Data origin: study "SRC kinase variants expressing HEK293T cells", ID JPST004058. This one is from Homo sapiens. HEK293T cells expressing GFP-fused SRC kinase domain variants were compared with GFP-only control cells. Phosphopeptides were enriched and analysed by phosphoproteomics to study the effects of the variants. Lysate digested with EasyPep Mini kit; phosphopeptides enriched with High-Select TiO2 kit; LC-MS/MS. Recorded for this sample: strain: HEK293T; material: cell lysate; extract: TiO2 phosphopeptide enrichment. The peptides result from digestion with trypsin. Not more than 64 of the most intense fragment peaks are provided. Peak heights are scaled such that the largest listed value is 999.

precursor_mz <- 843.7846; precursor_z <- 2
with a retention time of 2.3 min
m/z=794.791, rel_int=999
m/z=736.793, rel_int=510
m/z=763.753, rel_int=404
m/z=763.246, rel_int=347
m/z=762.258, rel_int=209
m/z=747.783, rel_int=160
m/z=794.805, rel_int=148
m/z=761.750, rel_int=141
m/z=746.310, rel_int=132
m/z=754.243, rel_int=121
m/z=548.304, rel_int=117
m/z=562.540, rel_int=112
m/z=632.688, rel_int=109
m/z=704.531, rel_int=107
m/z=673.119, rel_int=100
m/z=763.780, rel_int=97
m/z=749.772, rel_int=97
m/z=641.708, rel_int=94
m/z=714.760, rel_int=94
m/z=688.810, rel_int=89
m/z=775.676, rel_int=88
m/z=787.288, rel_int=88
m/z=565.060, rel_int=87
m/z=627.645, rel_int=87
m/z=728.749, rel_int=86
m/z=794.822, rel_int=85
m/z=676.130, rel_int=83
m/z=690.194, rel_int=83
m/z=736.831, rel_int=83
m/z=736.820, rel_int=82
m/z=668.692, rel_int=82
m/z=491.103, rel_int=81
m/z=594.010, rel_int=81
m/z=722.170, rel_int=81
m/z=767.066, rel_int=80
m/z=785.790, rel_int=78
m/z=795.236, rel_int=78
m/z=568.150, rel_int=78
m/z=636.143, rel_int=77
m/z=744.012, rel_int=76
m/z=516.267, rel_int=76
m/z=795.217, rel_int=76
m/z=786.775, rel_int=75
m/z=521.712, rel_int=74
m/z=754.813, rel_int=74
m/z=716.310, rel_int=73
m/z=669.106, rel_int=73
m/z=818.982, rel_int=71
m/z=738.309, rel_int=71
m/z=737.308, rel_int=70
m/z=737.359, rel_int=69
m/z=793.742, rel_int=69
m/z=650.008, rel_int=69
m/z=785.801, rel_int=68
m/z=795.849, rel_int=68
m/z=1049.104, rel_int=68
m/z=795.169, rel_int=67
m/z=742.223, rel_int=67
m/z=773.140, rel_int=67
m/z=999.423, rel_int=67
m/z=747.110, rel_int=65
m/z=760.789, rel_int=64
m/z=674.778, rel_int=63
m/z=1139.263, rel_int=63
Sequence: no peptide assigned
Measured neutral mass: 1685.555 Da